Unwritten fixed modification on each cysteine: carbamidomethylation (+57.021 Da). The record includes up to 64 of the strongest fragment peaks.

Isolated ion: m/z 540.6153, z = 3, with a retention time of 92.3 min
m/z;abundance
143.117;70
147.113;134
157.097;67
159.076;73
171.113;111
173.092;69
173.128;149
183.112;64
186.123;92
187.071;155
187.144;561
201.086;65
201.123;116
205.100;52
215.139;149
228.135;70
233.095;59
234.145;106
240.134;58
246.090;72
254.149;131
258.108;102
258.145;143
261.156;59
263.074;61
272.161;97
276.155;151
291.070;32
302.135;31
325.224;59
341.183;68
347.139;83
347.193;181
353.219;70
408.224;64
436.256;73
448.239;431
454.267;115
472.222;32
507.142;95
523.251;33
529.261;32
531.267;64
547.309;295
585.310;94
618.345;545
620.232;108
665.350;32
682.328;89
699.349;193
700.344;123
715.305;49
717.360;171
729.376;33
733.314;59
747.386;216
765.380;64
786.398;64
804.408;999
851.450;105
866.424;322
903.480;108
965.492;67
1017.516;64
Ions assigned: 147.113 is y1; 276.155 is y2; 347.193 is y3; 448.239 is y4; 547.309 is y5; 618.345 is y6; 747.386 is y7; 804.408 is y8; 903.480 is y9; 1017.516 is y10; 171.113 is b2; 272.161 is b3; 717.360 is b7; 258.145 is y2-H2O; 729.376 is y7-H2O; 786.398 is y8-H2O; 254.149 is b3-H2O; 353.219 is b4-H2O; 454.267 is b5-H2O; 585.310 is b6-H2O; 699.349 is b7-H2O; 143.117 is a2; 157.097 is int(VG); 159.076 is int(GT); 173.092 is int(TA); 173.128 is int(TV-CO); 183.112 is int(TV-H2O); 187.071 is int(GE); 201.086 is int(EA); 201.123 is int(TV); 205.100 is int(TM-CO); 233.095 is int(TM); 246.090 is int(MN); 258.108 is int(GEA); 302.135 is int(TAE); 347.139 is int(TMN)
Proposed peptide: IGTVTMNVGEAVTAEK [99%]
PTMs: none
Error: +0.3 ppm
Intensity explained: 67%
Bond coverage: 12 of 15
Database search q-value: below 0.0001
Protein match: Large ribosomal subunit protein uL1 (rplA, Q6MJ04)
Order taken from the database: I1-G2, V4-M6

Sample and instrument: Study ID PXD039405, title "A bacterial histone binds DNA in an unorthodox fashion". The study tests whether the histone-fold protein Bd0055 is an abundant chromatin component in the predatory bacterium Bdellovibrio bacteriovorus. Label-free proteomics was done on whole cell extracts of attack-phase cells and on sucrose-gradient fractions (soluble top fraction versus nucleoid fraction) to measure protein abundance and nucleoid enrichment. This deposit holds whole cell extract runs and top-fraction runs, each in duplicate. Sample conditions: organism: Bdellovibrio bacteriovorus; material: cells; extract: whole cell extract; method: Q Exactive, HCD, 120 min gradient. Cleavage enzyme: trypsin. The experiment used HCD for fragmentation.